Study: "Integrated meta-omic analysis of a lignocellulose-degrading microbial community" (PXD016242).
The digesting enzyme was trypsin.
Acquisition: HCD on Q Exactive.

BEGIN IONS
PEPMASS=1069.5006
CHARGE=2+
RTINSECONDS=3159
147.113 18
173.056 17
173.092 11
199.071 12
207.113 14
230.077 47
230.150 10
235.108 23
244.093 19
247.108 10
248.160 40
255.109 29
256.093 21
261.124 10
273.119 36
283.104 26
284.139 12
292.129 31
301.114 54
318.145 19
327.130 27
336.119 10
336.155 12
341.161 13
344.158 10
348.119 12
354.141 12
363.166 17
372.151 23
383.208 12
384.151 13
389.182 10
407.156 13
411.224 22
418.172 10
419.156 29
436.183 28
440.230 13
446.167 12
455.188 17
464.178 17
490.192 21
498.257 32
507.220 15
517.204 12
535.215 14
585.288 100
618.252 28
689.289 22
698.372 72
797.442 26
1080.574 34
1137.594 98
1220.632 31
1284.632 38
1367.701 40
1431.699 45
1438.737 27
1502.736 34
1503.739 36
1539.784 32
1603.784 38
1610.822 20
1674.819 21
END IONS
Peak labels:
y1 +K	147.113
y2 +T	248.160
y3 +Y	411.224
y4 +S	498.257
y5 +S	585.288
y6 +I	698.372
y7 +V	797.442
y9 +PW	1080.574
y10 +G	1137.594
y11 +M[Oxidation]	1284.632
y12 +F	1431.699
y13 +A	1502.736
y14 +T	1603.784
y15 +A	1674.819
b2 +GD	173.056
b3 +G	230.077
b4 +A	301.114
b5 +Y	464.178
b6 +A	535.215
y2-H2O	230.150
y11-CH4SO	1220.632
y12-CH4SO	1367.701
y13-CH4SO	1438.737
y14-CH4SO	1539.784
y15-CH4SO	1610.822
b4-H2O	283.104
b5-H2O	446.167
b6-H2O	517.204
b7-H2O	618.252
b8-H2O	689.289
a4	273.119
a5	436.183
a6	507.220
int. AT	173.092
int. AY-CO	207.113
int. AY	235.108
int. DGA	244.093
int. PW	284.139
int. GAY	292.129
int. YAT-H2O	318.145
int. YAT	336.155
int. GPW	341.161
int. GAYA	363.166
int. PWV	383.208
int. DGAY	407.156
int. GPWV	440.230
y13 isotope	1503.739
First choice: GDGAYATAFM[Oxidation]GPWVISSYTK - secure
Chemical formula: C98H140N22O30S
Monoisotopic mass: 2136.9826 Da
Error: +1.9 ppm
Explained intensity: 83%
Protein match: Extracellular solute-binding protein family 1 (Cthe_1020, A3DE73)
Protein positions: 284-303
Termini: one end was not made by the enzyme